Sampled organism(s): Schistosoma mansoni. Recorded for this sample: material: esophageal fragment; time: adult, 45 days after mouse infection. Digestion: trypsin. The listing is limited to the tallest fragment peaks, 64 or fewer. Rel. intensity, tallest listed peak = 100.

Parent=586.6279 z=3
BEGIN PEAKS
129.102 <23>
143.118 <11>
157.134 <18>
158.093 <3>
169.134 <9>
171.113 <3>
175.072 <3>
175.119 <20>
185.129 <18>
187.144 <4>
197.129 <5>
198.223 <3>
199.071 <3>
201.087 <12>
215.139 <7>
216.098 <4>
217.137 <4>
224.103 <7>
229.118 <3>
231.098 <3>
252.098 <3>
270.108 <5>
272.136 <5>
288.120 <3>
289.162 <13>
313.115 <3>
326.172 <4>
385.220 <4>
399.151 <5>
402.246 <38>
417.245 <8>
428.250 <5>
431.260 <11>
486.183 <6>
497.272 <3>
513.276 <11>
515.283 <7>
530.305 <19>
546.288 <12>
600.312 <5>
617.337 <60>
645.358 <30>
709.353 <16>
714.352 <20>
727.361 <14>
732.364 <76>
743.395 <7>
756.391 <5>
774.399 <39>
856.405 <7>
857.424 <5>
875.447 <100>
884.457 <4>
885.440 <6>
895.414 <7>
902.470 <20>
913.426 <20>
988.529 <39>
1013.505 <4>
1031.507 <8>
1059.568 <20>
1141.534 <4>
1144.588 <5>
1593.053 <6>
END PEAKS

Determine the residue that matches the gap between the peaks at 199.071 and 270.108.
Subtraction gives 71.037, which matches the residue mass of alanine (A) (71.037).

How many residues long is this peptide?
Residues: 16.

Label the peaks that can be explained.
175.119 → y1 +R
289.162 → y2 +N
402.246 → y3 +L
530.305 → y4 +Q
617.337 → y5 +S
732.364 → y6 +D
902.470 → y8 +GL
1031.507 → y9 +E
1144.588 → y10 +L
199.071 → b2 +[Gln->pyro-Glu]-QS
270.108 → b3 +A
399.151 → b4 +E
486.183 → b5 +S
727.361 → b7 +KL
856.405 → b8 +E
913.426 → b9 +G
1141.534 → b11 +LD
158.093 → y1-NH3
272.136 → y2-NH3
385.220 → y3-NH3
513.276 → y4-NH3
600.312 → y5-NH3
714.352 → y6-H2O
884.457 → y8-H2O
885.440 → y8-NH3
1013.505 → y9-H2O
252.098 → b3-H2O
709.353 → b7-H2O
895.414 → b9-H2O
143.118 → internal GL-CO
171.113 → internal GL
201.087 → internal AE
216.098 → internal SQ
229.118 → internal LD
288.120 → internal SAE
428.250 → internal KLEG

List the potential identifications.
[Gln->pyro-Glu]-QSAESKLEGLDSQLNR
Probability: 99%
Other candidates: none close
Likely co-fragmented peptide: LAITEVELER (2+, m/z 586.83): b2 185.129, y3 417.245, y4 546.288, y5 645.358, y6 774.399, y7 875.447, y8 988.529, y9 1059.568